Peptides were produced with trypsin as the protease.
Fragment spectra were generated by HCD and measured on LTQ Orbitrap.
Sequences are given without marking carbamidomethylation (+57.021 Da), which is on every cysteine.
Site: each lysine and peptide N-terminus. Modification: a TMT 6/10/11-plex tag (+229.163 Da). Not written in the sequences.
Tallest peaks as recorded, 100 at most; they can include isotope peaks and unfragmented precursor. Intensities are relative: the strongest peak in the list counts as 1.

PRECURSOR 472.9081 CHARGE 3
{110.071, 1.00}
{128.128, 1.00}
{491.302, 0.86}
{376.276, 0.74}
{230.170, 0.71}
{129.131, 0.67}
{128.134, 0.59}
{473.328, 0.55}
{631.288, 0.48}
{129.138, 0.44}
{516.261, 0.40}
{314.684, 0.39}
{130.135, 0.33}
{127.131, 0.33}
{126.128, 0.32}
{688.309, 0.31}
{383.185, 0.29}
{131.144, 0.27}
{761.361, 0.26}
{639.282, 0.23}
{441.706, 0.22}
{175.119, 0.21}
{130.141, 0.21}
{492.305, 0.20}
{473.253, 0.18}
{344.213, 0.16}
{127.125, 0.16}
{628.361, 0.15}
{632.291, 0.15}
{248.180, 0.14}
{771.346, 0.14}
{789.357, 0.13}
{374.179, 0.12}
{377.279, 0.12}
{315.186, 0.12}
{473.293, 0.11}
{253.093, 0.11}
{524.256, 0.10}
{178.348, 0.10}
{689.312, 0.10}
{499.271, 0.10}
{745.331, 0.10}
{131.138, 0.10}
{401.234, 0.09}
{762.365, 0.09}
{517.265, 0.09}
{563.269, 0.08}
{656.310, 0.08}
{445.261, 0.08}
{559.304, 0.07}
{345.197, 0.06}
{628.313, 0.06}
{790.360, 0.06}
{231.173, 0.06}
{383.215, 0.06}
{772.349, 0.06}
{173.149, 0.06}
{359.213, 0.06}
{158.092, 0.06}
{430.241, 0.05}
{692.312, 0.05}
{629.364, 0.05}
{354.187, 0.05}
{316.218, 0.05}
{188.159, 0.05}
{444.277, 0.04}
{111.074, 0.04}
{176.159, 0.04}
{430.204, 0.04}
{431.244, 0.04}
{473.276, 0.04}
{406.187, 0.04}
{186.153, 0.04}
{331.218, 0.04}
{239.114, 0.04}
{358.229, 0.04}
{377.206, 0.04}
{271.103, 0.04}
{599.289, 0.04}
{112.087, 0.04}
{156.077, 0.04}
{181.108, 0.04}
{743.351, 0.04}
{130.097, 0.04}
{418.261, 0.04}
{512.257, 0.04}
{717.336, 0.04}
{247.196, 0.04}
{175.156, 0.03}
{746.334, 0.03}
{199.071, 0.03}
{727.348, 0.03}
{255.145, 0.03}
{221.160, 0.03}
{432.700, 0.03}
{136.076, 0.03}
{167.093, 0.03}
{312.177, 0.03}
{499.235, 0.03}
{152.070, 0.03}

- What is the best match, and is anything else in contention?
  1) NGDDGTHDK, 0.99

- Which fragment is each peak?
  imm. H (110.071), imm. H+i (111.074), reporter ion (126.128), reporter ion (127.125), reporter ion (127.131), reporter ion (128.128), reporter ion (128.134), reporter ion (129.131), reporter ion (129.138), reporter ion (130.135), reporter ion (130.141), reporter ion (131.138), reporter ion (131.144), whole tag (230.170), whole tag+i (231.173), int. TH (239.114), int. HD (253.093), y3²⁺ (314.684), y3²⁺+i (315.186), a1 (316.218), b1 (344.213), y1 (376.276), y1+i (377.279), b2 (401.234), y2-H2O (473.293), y2 (491.302), y2+i (492.305), b3-NH3 (499.235), b3 (516.261), b3+i (517.265), y3 (628.361), y3+i (629.364), b4 (631.288), b4+i (632.291), b5 (688.309), b5+i (689.312), a6 (761.361), a6+i (762.365), b6-H2O (771.346), b6-H2O+i (772.349), b6 (789.357), b6+i (790.360)

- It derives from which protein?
  Apoptotic chromatin condensation inducer in the nucleus (ACIN1, Q9UKV3, Homo sapiens), residues 905 to 913; the same sequence is also encoded elsewhere (other genes: 1).